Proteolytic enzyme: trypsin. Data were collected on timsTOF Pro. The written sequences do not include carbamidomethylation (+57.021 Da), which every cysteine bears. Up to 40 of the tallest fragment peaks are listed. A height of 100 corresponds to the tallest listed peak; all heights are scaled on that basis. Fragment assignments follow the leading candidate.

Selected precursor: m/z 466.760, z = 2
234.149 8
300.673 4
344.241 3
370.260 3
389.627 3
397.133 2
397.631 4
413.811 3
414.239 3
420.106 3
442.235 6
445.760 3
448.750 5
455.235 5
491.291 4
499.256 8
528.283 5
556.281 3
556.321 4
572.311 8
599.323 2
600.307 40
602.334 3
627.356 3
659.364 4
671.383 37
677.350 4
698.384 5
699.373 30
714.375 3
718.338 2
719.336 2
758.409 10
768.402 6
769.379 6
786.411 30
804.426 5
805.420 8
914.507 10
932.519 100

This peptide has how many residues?
It contains 9 residues.

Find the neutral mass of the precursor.
In daltons, 931.505, from (m/z − 1.00728) × 2.

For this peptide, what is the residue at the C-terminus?
K, that is, lysine.

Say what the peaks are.
234.149 [y2 +SK]; 491.291 [y5 +GTV]; 677.350 [y7 +AD]; 442.235 [b4]; 499.256 [b5 +G]; 600.307 [b6 +T]; 699.373 [b7 +V]; 786.411 [b8 +S]; 768.402 [b8-H2O]; 769.379 [b8-NH3]; 572.311 [a6]; 671.383 [a7]; 758.409 [a8]; 932.519 [parent]

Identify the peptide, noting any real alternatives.
VRADGTVSK
ID confidence: 99%